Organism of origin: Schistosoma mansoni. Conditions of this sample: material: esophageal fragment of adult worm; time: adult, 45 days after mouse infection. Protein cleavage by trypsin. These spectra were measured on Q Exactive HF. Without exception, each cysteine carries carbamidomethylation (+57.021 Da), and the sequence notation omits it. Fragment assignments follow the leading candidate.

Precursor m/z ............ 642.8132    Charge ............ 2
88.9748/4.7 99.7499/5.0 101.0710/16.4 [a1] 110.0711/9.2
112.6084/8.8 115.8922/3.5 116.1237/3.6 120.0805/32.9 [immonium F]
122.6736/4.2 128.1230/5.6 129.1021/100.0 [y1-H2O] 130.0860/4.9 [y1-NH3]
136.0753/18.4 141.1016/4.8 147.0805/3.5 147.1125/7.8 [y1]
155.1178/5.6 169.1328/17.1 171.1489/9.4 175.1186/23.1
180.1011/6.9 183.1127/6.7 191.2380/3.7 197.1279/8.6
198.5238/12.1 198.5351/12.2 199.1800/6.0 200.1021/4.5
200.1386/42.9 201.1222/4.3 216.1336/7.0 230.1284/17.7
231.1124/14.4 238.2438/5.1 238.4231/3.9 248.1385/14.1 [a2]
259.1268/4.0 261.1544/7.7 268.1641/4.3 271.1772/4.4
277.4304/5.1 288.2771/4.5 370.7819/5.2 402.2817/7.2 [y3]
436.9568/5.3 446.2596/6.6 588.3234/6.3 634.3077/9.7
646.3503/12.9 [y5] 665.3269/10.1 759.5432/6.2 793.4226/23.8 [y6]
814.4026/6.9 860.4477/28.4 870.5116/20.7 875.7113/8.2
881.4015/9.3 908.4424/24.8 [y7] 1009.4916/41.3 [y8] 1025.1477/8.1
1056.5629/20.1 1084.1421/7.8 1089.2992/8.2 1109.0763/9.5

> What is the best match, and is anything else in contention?
QFTDFDEVRK 99%

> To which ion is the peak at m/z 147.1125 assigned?
What appears at m/z 147.1125 is y1, namely the last residue (K), charge 1+.